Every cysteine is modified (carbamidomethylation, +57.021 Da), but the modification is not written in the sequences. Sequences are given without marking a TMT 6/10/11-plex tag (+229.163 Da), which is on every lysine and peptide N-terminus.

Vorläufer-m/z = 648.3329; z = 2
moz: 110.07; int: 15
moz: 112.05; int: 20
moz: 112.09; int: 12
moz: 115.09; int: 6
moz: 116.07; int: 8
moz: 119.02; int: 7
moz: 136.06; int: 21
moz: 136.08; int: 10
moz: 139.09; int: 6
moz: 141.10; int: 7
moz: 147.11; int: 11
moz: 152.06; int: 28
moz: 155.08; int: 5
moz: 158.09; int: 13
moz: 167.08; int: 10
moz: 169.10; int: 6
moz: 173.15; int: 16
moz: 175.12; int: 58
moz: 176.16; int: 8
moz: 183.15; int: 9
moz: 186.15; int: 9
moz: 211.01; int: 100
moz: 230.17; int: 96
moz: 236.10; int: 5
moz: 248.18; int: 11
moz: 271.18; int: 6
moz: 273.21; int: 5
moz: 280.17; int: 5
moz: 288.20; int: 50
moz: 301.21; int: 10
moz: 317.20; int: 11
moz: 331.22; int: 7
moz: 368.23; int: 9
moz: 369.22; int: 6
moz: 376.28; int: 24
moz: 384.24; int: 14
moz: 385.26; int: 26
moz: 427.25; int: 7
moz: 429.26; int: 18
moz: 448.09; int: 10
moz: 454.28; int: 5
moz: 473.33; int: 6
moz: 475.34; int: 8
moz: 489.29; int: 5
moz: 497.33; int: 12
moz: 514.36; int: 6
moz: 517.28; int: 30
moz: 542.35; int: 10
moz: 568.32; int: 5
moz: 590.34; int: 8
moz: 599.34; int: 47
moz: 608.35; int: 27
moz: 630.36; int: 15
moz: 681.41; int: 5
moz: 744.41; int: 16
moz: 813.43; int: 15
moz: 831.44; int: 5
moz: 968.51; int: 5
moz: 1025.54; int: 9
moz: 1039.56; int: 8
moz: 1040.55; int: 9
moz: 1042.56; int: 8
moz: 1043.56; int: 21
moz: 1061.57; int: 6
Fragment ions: 175.12 [y1]; 288.20 [y2]; 385.26 [y3]; 317.20 [b1]; 517.28 [b3]; 630.36 [b4]; 744.41 [b5]; 158.09 [y1-NH3]; 271.18 [y2-NH3]; 368.23 [y3-NH3]; 454.28 [y4-H3PO4]; 568.32 [y5-H3PO4]; 681.41 [y6-H3PO4]; 813.43 [b6-H3PO4]; 489.29 [a3]; 599.34 [prec-H3PO4++]; 112.09 [imm. R-NH3]; 230.17 [cleaved tag]
Shortlist:
1. SAELNS[Phospho]PLR	99%
Modifications: phosphorylation on S6 | Molecular formula: C49[13C]4H92N14[15N]O20P | Calculated monoisotopic mass: 1294.6485 Da | Mass error: +2.1 ppm | Explained intensity: 42% | Bonds covered: 7 of 8 | Protein match: Centrosomal protein kizuna (KIZ, Q2M2Z5) | Protein's organism: Homo sapiens | Precursor neutral mass: 1294.651 Da

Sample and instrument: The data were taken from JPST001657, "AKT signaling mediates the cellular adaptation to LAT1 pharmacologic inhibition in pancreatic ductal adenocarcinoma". Species sampled: Homo sapiens. Digestion of the proteins employed trypsin. Instrument used: Q Exactive.